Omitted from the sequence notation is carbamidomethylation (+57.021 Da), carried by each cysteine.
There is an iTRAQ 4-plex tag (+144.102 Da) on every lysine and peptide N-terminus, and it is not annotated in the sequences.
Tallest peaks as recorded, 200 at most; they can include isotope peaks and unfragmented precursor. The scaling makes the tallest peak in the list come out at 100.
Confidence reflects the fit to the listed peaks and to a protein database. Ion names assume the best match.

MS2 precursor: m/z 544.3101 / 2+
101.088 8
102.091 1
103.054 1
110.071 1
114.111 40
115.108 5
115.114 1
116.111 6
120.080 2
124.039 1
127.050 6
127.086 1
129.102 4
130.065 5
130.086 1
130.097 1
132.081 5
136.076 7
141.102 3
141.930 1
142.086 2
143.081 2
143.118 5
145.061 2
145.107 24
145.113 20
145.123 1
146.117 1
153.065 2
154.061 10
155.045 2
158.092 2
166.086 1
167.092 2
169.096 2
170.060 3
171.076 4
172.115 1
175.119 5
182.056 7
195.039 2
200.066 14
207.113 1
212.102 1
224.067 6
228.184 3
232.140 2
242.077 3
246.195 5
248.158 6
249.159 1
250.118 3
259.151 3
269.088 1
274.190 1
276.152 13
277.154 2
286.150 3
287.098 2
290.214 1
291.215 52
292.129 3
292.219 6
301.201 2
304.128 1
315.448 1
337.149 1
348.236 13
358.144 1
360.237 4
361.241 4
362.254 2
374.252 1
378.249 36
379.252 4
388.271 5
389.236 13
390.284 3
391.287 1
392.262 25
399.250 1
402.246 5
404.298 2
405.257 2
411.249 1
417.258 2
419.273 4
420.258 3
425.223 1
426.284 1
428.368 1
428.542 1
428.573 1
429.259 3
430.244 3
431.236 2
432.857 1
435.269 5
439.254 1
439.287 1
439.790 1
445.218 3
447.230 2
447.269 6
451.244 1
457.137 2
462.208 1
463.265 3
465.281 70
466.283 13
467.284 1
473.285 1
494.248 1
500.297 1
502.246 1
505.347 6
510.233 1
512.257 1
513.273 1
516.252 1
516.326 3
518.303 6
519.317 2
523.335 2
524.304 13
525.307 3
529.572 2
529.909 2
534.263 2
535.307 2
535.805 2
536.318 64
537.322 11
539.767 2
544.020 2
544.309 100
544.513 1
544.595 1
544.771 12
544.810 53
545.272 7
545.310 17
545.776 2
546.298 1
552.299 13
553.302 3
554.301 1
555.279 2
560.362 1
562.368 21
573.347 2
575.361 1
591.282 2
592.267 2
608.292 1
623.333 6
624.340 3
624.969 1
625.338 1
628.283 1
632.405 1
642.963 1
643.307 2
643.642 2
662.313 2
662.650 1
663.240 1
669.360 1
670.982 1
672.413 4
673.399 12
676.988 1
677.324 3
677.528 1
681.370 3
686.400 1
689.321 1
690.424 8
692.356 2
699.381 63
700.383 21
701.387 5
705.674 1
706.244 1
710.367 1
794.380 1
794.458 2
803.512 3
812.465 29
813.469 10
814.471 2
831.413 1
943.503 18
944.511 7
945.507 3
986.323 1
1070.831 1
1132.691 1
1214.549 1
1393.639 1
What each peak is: 291.215 [y1], 378.249 [y2], 465.281 [y3], 536.318 [y4], 699.381 [y5], 812.465 [y6], 276.152 [b1], 389.236 [b2], 552.299 [b3], 623.333 [b4], 710.367 [b5], 274.190 [y1-17], 360.237 [y2-18], 447.269 [y3-18], 518.303 [y4-18], 681.370 [y5-18], 794.458 [y6-18], 692.356 [b5-18], 248.158 [a1], 524.304 [a3], 535.307 [parent-18^2], 544.309 [parent^2], 249.159 [internal IY-28], 277.154 [internal IY], 136.076 [Imm-Y], 114.111 [reporter], 115.108 [reporter], 115.114 [reporter], 116.111 [reporter], 292.219 [y1+i], 379.252 [y2+i], 466.283 [y3+i], 467.284 [y3+2i], 525.307 [a3+i], 535.805 [parent-18^2+i], 537.322 [y4+i], 553.302 [b3+i], 554.301 [b3+2i], 624.340 [b4+i], 625.338 [b4+2i], 700.383 [y5+i], 701.387 [y5+2i], 813.469 [y6+i], 814.471 [y6+2i]
Sequence: MIYASSK (very high, 99%)
Mods: only the fixed ones
Chemical formula: C43[13C]6H82N10[15N]2O13S
Mass error: +6.4 ppm
Intensity explained: 54%
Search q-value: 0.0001
Measured neutral mass: 1086.606 Da
Stretches of unproven order: none

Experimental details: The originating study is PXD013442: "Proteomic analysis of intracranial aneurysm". Organism: Homo sapiens. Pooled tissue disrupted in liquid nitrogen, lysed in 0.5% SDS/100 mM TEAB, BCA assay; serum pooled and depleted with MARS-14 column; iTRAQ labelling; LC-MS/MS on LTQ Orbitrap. The sample: material: brain vessel tissue; groups in itraq mix: control and three intracranial aneurysm subgroups (pooled). Protease for the digest: trypsin. Mass spectrometer: LTQ Orbitrap. Fragmentation method: HCD.